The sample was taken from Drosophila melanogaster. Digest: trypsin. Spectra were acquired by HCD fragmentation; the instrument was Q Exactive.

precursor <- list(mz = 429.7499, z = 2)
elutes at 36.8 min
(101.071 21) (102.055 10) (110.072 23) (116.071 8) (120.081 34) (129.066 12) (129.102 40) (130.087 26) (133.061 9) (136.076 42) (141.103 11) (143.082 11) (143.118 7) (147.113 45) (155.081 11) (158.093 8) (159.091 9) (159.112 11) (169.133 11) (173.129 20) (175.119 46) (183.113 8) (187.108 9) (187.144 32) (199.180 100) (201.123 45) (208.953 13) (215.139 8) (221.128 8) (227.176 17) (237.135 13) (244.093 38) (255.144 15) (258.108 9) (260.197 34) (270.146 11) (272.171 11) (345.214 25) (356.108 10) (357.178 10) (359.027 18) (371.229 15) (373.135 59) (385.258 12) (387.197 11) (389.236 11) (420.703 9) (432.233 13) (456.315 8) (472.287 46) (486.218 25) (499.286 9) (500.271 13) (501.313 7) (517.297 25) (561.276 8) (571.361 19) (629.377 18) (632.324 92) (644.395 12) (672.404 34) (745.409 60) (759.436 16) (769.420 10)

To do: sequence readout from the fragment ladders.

The neutral mass is 857.485 Da for the 2+ precursor at m/z 429.7499.

y ions in order from the C-terminus, measured from water plus a proton (19.018):
y1 147.113: +128.095 = K
y2 260.197: +113.084 = L/I
y3 389.236: +129.039 = E
y4 517.297: +128.061 = Q
y5 632.324: +115.027 = D
y6 745.409: +113.085 = L/I
Remainder from the last y ion to MH+: 113.08 = L/I

The peptide that matches is LLDQEIK, with a calculated mass of 857.486 Da. The masses do not tell L from I, so that choice is not read from the ladders.

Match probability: 0.99
Explained peaks: 147.113 y_1, 260.197 y_2, 389.236 y_3, 517.297 y_4, 632.324 y_5, 745.409 y_6, 227.176 b_2, 129.102 y_1-H2O, 130.087 y_1-NH3, 371.229 y_3-H2O, 499.286 y_4-H2O, 500.271 y_4-NH3, 199.180 a_2, 357.178 LDQ internal, 373.135 DQE internal, 486.218 LDQE internal, 101.071 Imm-Q, 102.055 Imm-E